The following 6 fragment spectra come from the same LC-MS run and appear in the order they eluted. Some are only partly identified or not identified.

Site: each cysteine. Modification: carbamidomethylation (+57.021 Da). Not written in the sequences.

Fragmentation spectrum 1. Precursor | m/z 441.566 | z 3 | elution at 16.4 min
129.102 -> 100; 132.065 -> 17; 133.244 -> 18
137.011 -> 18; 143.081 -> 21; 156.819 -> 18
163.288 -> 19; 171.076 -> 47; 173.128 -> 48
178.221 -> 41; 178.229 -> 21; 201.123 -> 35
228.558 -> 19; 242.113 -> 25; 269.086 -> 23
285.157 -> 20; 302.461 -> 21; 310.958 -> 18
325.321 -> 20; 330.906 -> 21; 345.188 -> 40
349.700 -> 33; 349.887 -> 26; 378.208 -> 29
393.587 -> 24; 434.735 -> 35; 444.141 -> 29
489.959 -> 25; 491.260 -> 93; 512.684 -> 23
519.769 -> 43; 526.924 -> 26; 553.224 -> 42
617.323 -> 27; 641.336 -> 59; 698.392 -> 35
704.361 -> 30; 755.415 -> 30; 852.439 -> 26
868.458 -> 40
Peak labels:
- y3 +P(+15.99)GR, 345.188
- y7, 698.392
- y7²⁺, 349.700
- y8 +G, 755.415
- y8²⁺, 378.208
- y9 +P(+15.99), 868.458
- y9²⁺, 434.735
- y10²⁺ +P(+15.99), 491.260
- y11²⁺ +G, 519.769
- b3 +GVQ, 285.157
- a2, 129.102
Candidates:
* GVQGP(+15.99)P(+15.99)GPAGKP(+15.99)GR (prob. 40%)
Measured neutral mass: 1321.676 Da

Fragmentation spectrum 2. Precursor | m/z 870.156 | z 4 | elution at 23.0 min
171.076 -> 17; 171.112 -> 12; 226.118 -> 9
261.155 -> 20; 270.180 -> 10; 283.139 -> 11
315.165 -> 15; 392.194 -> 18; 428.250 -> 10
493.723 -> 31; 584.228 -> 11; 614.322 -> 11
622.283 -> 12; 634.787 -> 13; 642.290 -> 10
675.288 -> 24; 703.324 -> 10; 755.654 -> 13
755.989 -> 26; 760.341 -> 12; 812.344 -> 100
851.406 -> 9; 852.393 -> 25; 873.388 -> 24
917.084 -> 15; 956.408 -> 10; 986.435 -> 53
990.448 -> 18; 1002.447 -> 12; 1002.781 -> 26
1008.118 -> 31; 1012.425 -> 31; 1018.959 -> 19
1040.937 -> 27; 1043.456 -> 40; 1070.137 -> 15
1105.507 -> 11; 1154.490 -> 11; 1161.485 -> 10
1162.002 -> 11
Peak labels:
- y7, 703.324
- y8 +G, 760.341
- y9 +P(+15.99), 873.388
- y10 +P(+15.99), 986.435
- y10²⁺, 493.723
- y11 +G, 1043.456
- y13²⁺ +PQ, 634.787
- y33³⁺, 1008.118
- y35³⁺ +GE, 1070.137
- b2 +GL, 171.112
- b3 +V, 270.180
- b25²⁺, 1105.507
- y3-H2O, 315.165
- y12-NH3, 1154.490
- int GPA, 226.118
- int GPQ, 283.139
Candidates:
* GLVGEP(+15.99)GPAGSKGESGNKGEP(+15.99)GSAGPQGP(+15.99)P(+15.99)GPSGEEGK (prob. 35%)
Measured neutral mass: 3476.595 Da

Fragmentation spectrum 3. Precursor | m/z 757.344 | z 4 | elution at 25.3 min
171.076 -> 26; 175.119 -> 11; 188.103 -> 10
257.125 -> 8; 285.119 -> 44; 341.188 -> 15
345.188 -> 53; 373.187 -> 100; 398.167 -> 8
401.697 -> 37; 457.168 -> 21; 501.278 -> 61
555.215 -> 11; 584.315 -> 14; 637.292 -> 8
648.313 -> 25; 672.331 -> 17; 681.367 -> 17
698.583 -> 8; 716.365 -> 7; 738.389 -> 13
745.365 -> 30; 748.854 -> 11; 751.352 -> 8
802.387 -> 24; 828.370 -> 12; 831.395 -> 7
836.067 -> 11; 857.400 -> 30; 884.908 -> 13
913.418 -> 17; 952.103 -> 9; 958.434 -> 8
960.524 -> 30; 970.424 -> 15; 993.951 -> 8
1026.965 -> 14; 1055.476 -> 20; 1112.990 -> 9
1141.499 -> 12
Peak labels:
- y1 +R, 175.119
- y3 +P(+15.99)G, 345.188
- y5 +GV, 501.278
- y6 +M(+15.99), 648.313
- y7 +P, 745.365
- y7²⁺, 373.187
- y8 +G, 802.387
- y8²⁺, 401.697
- y25³⁺, 857.400
- y28³⁺ +P(+15.99)GN, 952.103
- b5, 457.168
- b19²⁺, 970.424
- b22²⁺ +GDL, 1112.990
- b23²⁺ +G, 1141.499
- y6-CH4SO, 584.315
- y7-CH4SO, 681.367
- y7-CH4SO²⁺, 341.188
- y8-CH4SO, 738.389
- int P(+15.99)G, 171.076
- int P(+15.99)GN, 285.119
- int P(+15.99)GNP(+15.99), 398.167
Candidates:
* GDP(+15.99)GNP(+15.99)GQDSQERGPKGETGDLGPM(+15.99)GVP(+15.99)GR (prob. 30%)
* GDP(+15.99)GNP(+15.99)GQDSQERGPKGETGDLGP(+15.99)MGVP(+15.99)GR (prob. 5%)
Measured neutral mass: 3025.347 Da

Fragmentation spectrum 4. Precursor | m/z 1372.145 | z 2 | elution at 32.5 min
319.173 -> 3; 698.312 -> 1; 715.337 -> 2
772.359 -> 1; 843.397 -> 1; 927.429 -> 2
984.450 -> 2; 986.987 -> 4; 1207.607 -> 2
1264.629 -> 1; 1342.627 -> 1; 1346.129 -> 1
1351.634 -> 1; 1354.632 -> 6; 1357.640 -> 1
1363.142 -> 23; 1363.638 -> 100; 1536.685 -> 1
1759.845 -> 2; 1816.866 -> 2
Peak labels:
- y3 +SGR, 319.173
- y7, 715.337
- y8 +G, 772.359
- y9 +A, 843.397
- y13, 1207.607
- y14 +G, 1264.629
- y19, 1759.845
- y20 +G, 1816.866
- y21²⁺ +R, 986.987
- b10, 927.429
- b11 +G, 984.450
- b17, 1536.685
- y7-NH3, 698.312
- precursor-H2O²⁺, 1363.142
- precursor-NH3²⁺, 1363.638
Candidates:
* QGPSGASGERGPP(+15.99)GPMGPPGLAGPP(+15.99)GESGR (prob. 30%)
Measured neutral mass: 2742.275 Da

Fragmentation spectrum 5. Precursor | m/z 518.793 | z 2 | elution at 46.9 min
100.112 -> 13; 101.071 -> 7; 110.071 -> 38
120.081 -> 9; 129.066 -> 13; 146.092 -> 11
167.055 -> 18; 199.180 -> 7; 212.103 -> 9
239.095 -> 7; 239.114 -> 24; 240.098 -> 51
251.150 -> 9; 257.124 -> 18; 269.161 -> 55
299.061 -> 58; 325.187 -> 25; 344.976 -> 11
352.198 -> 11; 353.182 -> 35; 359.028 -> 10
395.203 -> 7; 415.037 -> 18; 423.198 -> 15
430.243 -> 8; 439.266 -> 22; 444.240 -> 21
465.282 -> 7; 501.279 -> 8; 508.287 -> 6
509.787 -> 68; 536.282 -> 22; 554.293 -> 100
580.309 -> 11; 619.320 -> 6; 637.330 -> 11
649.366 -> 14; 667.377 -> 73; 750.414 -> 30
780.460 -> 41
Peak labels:
- y2 +HL, 269.161
- y4 +GL, 439.266
- y5 +D, 554.293
- y6 +L, 667.377
- y7 +I, 780.460
- b2 +QQ, 257.124
- y2-H2O, 251.150
- y5-H2O, 536.282
- y6-H2O, 649.366
- y6-H2O²⁺, 325.187
- b2-H2O, 239.114
- b2-NH3, 240.098
- b3-H2O, 352.198
- b3-NH3, 353.182
- b4-H2O, 465.282
- b5-H2O, 580.309
- b6-H2O, 637.330
- b7-H2O, 750.414
- b8-H2O²⁺, 444.240
- a1, 101.071
- precursor-H2O²⁺, 509.787
- int DGLH, 423.198
- immonium H, 110.071
Candidates:
* QQILDGLHL (prob. 99%)
Mods: none | Protein's organism: Homo sapiens | Measured neutral mass: 1035.571 Da | Order not fixed by the main ion series: G6-L7, H8-L9

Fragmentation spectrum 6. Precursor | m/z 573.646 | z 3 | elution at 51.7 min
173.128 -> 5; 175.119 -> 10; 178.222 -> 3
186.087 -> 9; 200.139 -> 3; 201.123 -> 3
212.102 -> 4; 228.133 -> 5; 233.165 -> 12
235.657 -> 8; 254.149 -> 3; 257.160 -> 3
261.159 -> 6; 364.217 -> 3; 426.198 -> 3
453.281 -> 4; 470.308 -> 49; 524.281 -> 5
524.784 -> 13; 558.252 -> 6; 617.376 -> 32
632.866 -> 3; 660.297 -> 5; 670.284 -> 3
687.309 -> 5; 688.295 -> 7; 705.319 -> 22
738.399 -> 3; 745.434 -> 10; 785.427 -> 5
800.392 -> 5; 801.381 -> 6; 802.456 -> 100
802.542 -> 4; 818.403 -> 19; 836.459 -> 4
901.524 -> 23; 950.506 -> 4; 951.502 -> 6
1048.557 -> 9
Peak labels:
- y1 +R, 175.119
- y4 +PVV, 470.308
- y4²⁺, 235.657
- y5 +F, 617.376
- y6 +Q, 745.434
- y7 +G, 802.456
- y8 +V, 901.524
- b2 +LF, 261.159
- b7, 705.319
- b8 +L, 818.403
- y2-NH3, 257.160
- y4-NH3, 453.281
- y7-NH3, 785.427
- b7-H2O, 687.309
- b7-NH3, 688.295
- b8-H2O, 800.392
- b8-NH3, 801.381
- a2, 233.165
- int AN, 186.087
- int NL-CO, 200.139
- int NL, 228.133
Candidates:
* LFDGSANLVGQFPVVR (prob. 99%)
Mods: none | Protein's organism: Homo sapiens | Measured neutral mass: 1717.916 Da | Order not fixed by the main ion series: L1-F2, D3-N7, P13-V15

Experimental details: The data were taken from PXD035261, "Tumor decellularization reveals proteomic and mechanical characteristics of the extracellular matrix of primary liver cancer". Material from Homo sapiens was analysed. The study characterizes the extracellular matrix of primary liver cancers (hepatocellular carcinoma and cholangiocarcinoma) by decellularizing tumor and adjacent liver tissue and profiling the matrix proteome, alongside mechanical testing. Tumor and adjacent non-tumor matrix scaffolds from patients were analyzed by label-free proteomics, some with repeat injections. The digestion used trypsin. Instrument used: Orbitrap Fusion Lumos. Fragmentation used: HCD.